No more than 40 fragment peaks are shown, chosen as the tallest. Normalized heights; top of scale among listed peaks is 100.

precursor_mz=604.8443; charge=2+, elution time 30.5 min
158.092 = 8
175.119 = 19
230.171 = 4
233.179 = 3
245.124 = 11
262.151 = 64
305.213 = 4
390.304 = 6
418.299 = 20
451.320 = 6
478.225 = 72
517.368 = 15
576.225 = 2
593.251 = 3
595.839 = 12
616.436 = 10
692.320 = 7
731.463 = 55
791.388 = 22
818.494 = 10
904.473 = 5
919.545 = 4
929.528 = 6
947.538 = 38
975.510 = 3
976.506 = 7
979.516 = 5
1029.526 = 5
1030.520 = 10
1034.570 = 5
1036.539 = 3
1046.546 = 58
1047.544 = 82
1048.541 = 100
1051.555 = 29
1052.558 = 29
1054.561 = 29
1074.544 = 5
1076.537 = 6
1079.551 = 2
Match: (+304.21)-IVVDSESR, 99%
Modifications: a TMTpro tag on the N-terminus | Chemical formula: C45[13C]7H90N12[15N]2O18 | Monoisotopic mass: 1207.6733 Da | Mass error: +0.6 ppm | Share of listed intensity explained: 50% | Cleavages seen: 7 of 7 | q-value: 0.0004 | Species: Mus musculus | Neutral mass: 1207.674 Da
Interpreted peaks:
158.092 = 8 y1-17
175.119 = 19 y1
230.171 = 4 unassigned
233.179 = 3 unassigned
245.124 = 11 y2-17
262.151 = 64 y2
305.213 = 4 cleaved tag
390.304 = 6 a1
418.299 = 20 b1
451.320 = 6 unassigned
478.225 = 72 y4
517.368 = 15 b2
576.225 = 2 y5-17
593.251 = 3 y5
595.839 = 12 prec-18^2
616.436 = 10 b3
692.320 = 7 y6
731.463 = 55 b4
791.388 = 22 y7
818.494 = 10 b5
904.473 = 5 unassigned
919.545 = 4 a6
929.528 = 6 b6-18
947.538 = 38 b6
975.510 = 3 unassigned
976.506 = 7 unassigned
979.516 = 5 unassigned
1029.526 = 5 unassigned
1030.520 = 10 unassigned
1034.570 = 5 b7
1036.539 = 3 unassigned
1046.546 = 58 unassigned
1047.544 = 82 unassigned
1048.541 = 100 unassigned
1051.555 = 29 unassigned
1052.558 = 29 unassigned
1054.561 = 29 unassigned
1074.544 = 5 unassigned
1076.537 = 6 unassigned
1079.551 = 2 unassigned

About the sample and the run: Sampled organism(s): Mus musculus. Sample details: extract: streptavidin-enriched biotinylated proteins; fraction: fraction 2. The protein sample was treated with trypsin for digestion. Frag. method: HCD.